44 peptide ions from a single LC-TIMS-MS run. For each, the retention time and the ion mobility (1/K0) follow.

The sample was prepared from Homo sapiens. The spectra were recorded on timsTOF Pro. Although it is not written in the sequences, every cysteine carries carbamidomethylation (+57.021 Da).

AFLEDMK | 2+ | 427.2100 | 41.8 min | 0.797
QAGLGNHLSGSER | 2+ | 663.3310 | 19.6 min | 0.948
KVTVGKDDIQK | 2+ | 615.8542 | 15.9 min | 0.937
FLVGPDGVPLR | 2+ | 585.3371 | 63.7 min | 0.911
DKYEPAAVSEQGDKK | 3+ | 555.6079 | 20.1 min | 0.868
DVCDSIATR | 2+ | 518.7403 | 30.6 min | 0.860
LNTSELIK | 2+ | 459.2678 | 39.3 min | 0.827
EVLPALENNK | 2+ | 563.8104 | 42.1 min | 0.894
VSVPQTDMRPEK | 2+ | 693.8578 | 31.2 min | 0.997
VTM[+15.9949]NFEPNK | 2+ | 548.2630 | 24.3 min | 0.870
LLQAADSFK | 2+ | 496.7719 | 40.0 min | 0.863
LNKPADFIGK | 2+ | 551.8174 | 34.5 min | 0.903
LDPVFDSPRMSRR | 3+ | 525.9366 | 18.2 min | 0.829
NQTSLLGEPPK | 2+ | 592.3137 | 43.4 min | 0.908
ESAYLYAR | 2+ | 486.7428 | 31.2 min | 0.852
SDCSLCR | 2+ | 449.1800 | 11.0 min | 0.783
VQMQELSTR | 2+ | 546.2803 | 31.2 min | 0.871
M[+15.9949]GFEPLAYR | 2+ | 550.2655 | 49.2 min | 0.874
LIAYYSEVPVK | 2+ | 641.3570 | 55.9 min | 0.941
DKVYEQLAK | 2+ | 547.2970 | 26.5 min | 0.901
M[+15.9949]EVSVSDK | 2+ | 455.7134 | 15.7 min | 0.801
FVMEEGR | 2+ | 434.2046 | 28.3 min | 0.786
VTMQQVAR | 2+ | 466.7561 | 24.1 min | 0.819
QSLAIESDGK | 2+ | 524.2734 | 27.4 min | 0.865
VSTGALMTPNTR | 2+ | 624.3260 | 50.1 min | 0.941
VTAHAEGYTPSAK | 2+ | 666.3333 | 19.9 min | 0.951
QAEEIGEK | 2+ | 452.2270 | 9.6 min | 0.807
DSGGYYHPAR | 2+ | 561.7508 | 17.5 min | 0.871
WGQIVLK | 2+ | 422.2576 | 47.7 min | 0.777
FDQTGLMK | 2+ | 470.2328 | 36.0 min | 0.822
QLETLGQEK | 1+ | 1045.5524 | 26.2 min | 1.150
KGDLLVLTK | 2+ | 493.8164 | 37.8 min | 0.840
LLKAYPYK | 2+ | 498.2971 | 25.8 min | 0.846
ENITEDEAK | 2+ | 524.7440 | 18.3 min | 0.857
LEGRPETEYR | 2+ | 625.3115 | 20.3 min | 0.937
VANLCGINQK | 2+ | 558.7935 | 29.4 min | 0.886
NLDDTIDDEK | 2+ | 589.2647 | 33.1 min | 0.928
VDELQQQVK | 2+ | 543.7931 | 26.4 min | 0.876
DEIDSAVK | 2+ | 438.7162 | 26.1 min | 0.807
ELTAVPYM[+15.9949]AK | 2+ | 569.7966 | 39.3 min | 0.896
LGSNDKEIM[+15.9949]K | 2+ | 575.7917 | 13.5 min | 0.881
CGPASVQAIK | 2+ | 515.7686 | 28.0 min | 0.854
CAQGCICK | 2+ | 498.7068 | 7.6 min | 0.811
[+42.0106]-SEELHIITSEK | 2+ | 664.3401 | 44.0 min | 0.943